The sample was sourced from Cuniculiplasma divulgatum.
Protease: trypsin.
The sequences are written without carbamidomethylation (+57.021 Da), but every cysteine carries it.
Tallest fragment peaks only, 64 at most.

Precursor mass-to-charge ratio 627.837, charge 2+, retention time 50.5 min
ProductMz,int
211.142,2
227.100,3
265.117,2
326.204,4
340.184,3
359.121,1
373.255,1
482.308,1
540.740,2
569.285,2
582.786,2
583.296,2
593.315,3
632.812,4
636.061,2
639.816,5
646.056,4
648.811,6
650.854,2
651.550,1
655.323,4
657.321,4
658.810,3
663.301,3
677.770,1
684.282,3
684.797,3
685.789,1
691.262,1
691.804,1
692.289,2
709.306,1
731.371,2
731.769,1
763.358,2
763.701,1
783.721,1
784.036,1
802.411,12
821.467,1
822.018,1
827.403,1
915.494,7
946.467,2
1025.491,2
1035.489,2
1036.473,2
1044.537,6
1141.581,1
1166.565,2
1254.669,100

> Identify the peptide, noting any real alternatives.
LPEIAENDVVR (0.99)

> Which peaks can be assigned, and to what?
- 211.142: b2
- 340.184: b3
- 373.255: y3
- 731.371: y6
- 802.411: y7
- 915.494: y8
- 1044.537: y9
- 1141.581: y10
- 1254.669: parent

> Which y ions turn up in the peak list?
y3, y6, y7, y8, y9 and y10.

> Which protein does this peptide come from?
glycine dehydrogenase (aminomethyl-transferring) (CSP5_0439, A0A1N5T2C0), residues 43 to 53 (not unique: other genes encoding it, 1).

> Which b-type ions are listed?
b2 and b3.